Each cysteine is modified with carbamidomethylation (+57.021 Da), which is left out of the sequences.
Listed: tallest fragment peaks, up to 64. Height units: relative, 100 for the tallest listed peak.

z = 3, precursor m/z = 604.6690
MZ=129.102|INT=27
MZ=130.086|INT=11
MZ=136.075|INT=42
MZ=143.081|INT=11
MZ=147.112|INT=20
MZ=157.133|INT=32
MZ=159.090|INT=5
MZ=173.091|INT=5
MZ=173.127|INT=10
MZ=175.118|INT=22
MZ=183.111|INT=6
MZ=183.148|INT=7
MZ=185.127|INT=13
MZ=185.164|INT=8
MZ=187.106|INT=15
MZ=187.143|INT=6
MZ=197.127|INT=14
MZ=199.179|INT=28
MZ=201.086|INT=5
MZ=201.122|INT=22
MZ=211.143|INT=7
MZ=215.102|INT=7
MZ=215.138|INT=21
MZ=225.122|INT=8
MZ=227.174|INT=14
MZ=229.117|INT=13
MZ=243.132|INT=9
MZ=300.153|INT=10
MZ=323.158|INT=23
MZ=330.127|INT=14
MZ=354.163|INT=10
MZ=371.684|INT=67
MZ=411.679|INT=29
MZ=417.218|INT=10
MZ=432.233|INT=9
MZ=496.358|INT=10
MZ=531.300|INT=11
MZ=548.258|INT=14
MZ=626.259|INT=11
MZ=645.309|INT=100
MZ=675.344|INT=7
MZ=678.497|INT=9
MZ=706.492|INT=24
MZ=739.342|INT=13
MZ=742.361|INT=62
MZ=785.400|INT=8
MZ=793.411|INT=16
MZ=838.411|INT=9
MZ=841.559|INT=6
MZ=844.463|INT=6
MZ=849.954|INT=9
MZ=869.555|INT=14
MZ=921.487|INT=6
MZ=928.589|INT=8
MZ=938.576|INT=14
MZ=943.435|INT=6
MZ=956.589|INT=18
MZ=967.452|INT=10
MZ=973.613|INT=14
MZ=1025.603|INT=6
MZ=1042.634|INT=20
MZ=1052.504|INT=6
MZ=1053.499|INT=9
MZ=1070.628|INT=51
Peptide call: ILIRPIYSNPPMNGAR
Estimated confidence: 99%
Could also be: none found
Modifications: none
Elemental formula: C81H134N24O21S
Share of listed intensity explained: 57%
Backbone bonds with an ion: 11 of 15
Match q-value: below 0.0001
From protein: Aspartate aminotransferase (GOT2, A0A671UCE4)
Location: 308-323
Stretches of unproven order: I3-R4, P5-I6, N13-A15
Peak annotations: 136.075 -> Y immonium, 175.118 -> y(1), 183.148 -> PI-CO internal, 199.179 -> a(2), 211.143 -> PI internal, 227.174 -> b(2), 323.158 -> y(6) 2+, 371.684 -> y(7) 2+, 417.218 -> y(4), 496.358 -> b(4), 548.258 -> y(5), 645.309 -> y(6), 678.497 -> a(6), 706.492 -> b(6), 742.361 -> y(7), 793.411 -> y(14) 2+, 841.559 -> a(7), 849.954 -> y(15) 2+, 869.555 -> b(7), 928.589 -> a(8), 938.576 -> b(8)-H2O, 943.435 -> y(9), 956.589 -> b(8), 1042.634 -> a(9), 1070.628 -> b(9)

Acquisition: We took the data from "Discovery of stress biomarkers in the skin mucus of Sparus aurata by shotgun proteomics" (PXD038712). The sample material stems from Sparus aurata. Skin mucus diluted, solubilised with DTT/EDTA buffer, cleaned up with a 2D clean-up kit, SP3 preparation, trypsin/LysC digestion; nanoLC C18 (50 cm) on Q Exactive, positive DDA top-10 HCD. Sample details: material: skin mucus; treatment: hypoxia. For digestion, trypsin was used. Instrument for these spectra: Q Exactive.